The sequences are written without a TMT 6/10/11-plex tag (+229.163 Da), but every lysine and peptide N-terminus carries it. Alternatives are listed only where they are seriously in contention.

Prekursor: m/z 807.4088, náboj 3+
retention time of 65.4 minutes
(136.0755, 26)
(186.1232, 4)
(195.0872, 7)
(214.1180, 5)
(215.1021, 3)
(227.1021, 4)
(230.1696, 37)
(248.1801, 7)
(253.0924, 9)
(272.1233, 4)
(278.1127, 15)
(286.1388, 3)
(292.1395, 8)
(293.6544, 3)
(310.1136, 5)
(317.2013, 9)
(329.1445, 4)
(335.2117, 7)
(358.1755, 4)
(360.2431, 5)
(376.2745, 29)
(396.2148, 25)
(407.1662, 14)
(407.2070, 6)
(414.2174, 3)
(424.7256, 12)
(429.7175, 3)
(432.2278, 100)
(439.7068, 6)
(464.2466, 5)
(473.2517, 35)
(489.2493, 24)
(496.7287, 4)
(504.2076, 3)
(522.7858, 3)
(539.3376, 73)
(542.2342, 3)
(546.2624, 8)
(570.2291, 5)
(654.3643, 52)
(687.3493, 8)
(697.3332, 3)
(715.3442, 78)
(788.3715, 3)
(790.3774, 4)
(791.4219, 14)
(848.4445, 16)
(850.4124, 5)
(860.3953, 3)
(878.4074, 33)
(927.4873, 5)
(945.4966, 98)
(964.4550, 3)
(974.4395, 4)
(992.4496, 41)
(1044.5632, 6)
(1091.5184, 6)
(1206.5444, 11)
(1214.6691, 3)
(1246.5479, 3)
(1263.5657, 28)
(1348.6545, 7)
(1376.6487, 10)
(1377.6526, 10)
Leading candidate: SDGPEYNVDGLVPGHDYK (confidence 0.99)
Molecular formula: C102[13C]8H164N24[15N]2O35
Monoisotopic mass: 2419.2061 Da
Precursor error: -0.7 ppm
Share of listed intensity explained: 94%
Backbone bonds with an ion: 16 of 17
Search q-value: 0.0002
Measured neutral mass: 2419.205 Da
Residues whose order the peaks leave open: P4-E5
Marked peaks:
(136.0755, 26) <imm Y>
(186.1232, 4) <NV-CO internal>
(195.0872, 7) <GH internal>
(214.1180, 5) <NV internal>
(215.1021, 3) <VD internal>
(227.1021, 4) <PE internal>
(230.1696, 37) <tag ion>
(248.1801, 7) <?>
(253.0924, 9) <HD internal>
(272.1233, 4) <VDG internal>
(278.1127, 15) <YN internal>
(286.1388, 3) <DGL internal>
(292.1395, 8) <PGH internal>
(293.6544, 3) <?>
(310.1136, 5) <GHD internal>
(317.2013, 9) <b1>
(329.1445, 4) <NVD internal>
(335.2117, 7) <?>
(358.1755, 4) <?>
(360.2431, 5) <?>
(376.2745, 29) <y1>
(396.2148, 25) <y4^2>
(407.1662, 14) <PGHD internal>
(407.2070, 6) <?>
(414.2174, 3) <b2-H2O>
(424.7256, 12) <y5^2>
(429.7175, 3) <?>
(432.2278, 100) <b2>
(439.7068, 6) <?>
(464.2466, 5) <y6-H2O^2>
(473.2517, 35) <y6^2>
(489.2493, 24) <b3>
(496.7287, 4) <?>
(504.2076, 3) <PEYN internal>
(522.7858, 3) <y7^2>
(539.3376, 73) <y2>
(542.2342, 3) <?>
(546.2624, 8) <?>
(570.2291, 5) <PGHDY internal>
(654.3643, 52) <y3>
(687.3493, 8) <a5>
(697.3332, 3) <b5-H2O>
(715.3442, 78) <b5>
(788.3715, 3) <?>
(790.3774, 4) <?>
(791.4219, 14) <y4>
(848.4445, 16) <y5>
(850.4124, 5) <a6>
(860.3953, 3) <b6-H2O>
(878.4074, 33) <b6>
(927.4873, 5) <y6-H2O>
(945.4966, 98) <y6>
(964.4550, 3) <a7>
(974.4395, 4) <b7-H2O>
(992.4496, 41) <b7>
(1044.5632, 6) <y7>
(1091.5184, 6) <b8>
(1206.5444, 11) <b9>
(1214.6691, 3) <y9>
(1246.5479, 3) <b10-NH3>
(1263.5657, 28) <b10>
(1348.6545, 7) <a11>
(1376.6487, 10) <b11>
(1377.6526, 10) <b11+i>

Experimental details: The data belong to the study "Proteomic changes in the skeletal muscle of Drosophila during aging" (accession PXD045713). The sample was prepared from Drosophila melanogaster. Protein cleavage by trypsin. The spectra come from Orbitrap Fusion, and fragmentation was by HCD.